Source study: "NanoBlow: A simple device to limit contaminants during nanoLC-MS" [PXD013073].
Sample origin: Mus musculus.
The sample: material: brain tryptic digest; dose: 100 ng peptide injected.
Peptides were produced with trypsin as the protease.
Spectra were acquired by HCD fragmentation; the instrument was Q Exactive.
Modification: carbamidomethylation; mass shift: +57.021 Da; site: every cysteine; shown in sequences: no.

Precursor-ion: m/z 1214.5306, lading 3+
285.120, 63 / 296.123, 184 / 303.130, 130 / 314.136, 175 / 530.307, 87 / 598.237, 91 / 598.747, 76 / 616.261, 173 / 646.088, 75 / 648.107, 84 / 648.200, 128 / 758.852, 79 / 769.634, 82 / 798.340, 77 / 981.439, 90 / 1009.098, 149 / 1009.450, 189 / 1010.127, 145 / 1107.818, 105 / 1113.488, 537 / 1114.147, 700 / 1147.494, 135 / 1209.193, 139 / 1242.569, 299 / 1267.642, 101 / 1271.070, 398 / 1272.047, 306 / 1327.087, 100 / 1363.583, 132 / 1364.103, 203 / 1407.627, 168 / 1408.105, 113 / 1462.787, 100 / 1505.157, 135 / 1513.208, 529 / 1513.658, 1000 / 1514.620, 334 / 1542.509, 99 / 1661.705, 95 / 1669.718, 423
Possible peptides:
* NSTPSEPDSGQ(+0.98)GPPAEEEEGEEEAAKEEAEAQGVR | 55%
Peak labels:
285.12: b3-18
296.12: internal-PSE-18
303.13: b3
314.14: internal-PSE
530.31: y5
616.26: b6
1147.49: y33(3+)
1242.57: y23(2+)
1271.07: y24(2+)
1327.09: y25-17(2+)
1364.10: y26(2+)
1407.63: y27(2+)
1505.16: y29-17(2+)
1513.66: y29(2+)
1661.71: y32-17(2+)